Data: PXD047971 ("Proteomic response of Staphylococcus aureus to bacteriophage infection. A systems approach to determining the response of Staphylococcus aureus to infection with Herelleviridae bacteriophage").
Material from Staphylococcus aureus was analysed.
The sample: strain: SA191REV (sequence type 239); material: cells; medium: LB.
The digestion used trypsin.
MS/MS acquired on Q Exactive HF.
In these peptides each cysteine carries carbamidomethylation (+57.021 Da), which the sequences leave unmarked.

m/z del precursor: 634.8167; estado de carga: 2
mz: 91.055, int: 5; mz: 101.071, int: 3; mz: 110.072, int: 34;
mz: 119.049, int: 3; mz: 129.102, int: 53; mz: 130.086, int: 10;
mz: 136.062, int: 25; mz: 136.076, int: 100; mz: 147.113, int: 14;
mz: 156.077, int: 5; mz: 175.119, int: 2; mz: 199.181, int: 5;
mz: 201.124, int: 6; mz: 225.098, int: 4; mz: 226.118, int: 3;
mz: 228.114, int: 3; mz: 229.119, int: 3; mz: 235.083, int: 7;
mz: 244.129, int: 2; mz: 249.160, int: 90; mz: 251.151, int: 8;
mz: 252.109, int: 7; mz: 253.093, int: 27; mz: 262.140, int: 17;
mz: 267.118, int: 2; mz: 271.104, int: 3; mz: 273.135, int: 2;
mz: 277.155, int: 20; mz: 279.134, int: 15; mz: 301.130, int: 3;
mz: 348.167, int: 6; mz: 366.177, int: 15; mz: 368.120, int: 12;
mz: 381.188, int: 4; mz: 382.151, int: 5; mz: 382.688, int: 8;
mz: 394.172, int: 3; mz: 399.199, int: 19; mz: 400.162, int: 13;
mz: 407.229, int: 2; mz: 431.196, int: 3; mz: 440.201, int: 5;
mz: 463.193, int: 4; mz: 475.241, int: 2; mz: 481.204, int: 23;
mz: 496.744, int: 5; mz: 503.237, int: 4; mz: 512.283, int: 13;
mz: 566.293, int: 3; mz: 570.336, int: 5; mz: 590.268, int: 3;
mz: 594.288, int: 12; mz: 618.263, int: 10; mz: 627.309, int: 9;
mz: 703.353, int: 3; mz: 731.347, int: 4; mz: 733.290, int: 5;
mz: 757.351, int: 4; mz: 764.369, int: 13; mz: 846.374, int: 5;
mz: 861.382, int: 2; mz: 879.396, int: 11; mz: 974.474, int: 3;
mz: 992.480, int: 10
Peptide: YIIDHDLHDK
Estimated confidence: 0.99
Other contenders: none in contention
Calculated monoisotopic mass: 1267.6197 Da
Precursor error: -0.7 ppm
Matched intensity: 76%
Protein: Putative formate dehydrogenase SAV2309 (SAV2309, Q931G2)
Location: 484-493
Protein's organism: Staphylococcus aureus
Neutral mass: 1267.619 Da
Peak annotations:
y1 147.113
y2 262.140
y3 399.199
y4 512.283
y5 627.309
y6 764.369
y6 2+ 382.688
y7 879.396
y7 2+ 440.201
y8 992.480
y8 2+ 496.744
b2 277.155
b6 757.351
y1-H2O 129.102
y1-NH3 130.086
y2-H2O 244.129
y3-H2O 381.188
y7-H2O 861.382
y7-H2O 2+ 431.196
y8-H2O 974.474
a2 249.160
int ID-CO 201.124
int DH-CO 225.098
int ID 229.119
int LH 251.151
int DH 253.093
int IDH 366.177
int DHD 368.120
int IDHD 481.204
int HDLH 503.237
imm. H 110.072
imm. Y 136.076